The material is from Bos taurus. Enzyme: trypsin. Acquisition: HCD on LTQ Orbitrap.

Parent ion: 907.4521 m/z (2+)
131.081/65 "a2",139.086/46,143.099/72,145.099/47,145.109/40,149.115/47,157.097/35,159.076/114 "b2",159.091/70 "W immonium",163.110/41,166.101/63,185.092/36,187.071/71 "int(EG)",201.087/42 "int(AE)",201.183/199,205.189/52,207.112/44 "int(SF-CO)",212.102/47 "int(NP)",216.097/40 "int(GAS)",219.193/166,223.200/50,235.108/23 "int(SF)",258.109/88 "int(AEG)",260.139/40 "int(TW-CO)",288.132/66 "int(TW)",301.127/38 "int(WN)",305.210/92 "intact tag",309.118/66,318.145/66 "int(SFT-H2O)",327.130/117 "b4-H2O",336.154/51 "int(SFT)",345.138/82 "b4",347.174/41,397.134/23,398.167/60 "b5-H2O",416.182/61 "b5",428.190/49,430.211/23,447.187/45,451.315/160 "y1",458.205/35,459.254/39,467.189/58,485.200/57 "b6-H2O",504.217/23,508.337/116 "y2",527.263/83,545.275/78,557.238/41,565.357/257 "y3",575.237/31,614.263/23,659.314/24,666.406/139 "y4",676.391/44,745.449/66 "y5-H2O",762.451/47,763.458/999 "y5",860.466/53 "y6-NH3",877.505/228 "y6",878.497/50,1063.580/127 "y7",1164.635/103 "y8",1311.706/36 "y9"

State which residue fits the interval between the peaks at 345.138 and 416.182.
The difference is 71.044, which corresponds to alanine (A), residue mass 71.037.

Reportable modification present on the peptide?
Yes, modified as follows: an iTRAQ 8-plex tag on K15.

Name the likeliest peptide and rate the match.
SAEGASFTWNPTGGK[iTRAQ8plex]
Confidence in the match: 98%

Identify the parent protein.
Ig-like domain-containing protein (A5D7Q2), residues 287 to 301; it is shared, with other genes numbering 1.

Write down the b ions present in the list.
b2, b4 and b5.

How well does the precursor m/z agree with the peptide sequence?
Compared with the calculated m/z (907.4547), the error amounts to -2.9 ppm.